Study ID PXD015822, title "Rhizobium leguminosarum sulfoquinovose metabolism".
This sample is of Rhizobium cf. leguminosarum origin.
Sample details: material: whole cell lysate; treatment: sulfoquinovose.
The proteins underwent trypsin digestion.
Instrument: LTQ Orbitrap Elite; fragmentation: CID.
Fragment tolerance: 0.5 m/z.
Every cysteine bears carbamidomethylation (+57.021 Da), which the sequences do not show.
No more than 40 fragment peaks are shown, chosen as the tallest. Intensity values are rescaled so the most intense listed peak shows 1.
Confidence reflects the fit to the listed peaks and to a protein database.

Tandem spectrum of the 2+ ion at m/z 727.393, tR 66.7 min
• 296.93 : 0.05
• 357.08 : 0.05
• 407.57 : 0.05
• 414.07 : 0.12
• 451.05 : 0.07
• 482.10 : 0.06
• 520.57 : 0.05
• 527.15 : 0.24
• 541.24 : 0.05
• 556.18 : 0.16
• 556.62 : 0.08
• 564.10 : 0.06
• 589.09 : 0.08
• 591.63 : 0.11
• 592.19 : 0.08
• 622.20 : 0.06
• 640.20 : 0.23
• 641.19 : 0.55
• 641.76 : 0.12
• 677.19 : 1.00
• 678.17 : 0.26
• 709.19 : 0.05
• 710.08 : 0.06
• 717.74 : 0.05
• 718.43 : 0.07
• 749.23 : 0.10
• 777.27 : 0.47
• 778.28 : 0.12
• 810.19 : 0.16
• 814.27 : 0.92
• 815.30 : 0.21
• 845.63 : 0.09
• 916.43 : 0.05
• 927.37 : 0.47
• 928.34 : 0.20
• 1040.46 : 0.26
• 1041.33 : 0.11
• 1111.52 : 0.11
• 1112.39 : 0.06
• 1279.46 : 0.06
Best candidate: GDVAALLHPELYR, probability 99%
Theoretical neutral mass: 1452.7725 Da
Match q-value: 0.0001
Measured neutral mass: 1452.771 Da
Peak annotations:
y6 2+: 407.57
b5: 414.07
y3: 451.05
y8 2+: 520.57
b6: 527.15
y9 2+: 556.18
y10 2+: 591.63
b7-H2O: 622.20
b7: 640.20
y11 2+: 641.19
y5: 677.19
y5 iso1: 678.17
precursor-H2O 2+: 718.43
a8: 749.23
b8: 777.27
b8 iso1: 778.28
y6: 814.27
y6 iso1: 815.30
y7: 927.37
y7 iso1: 928.34
y8: 1040.46
y8 iso1: 1041.33
y9: 1111.52
y9 iso1: 1112.39
b12: 1279.46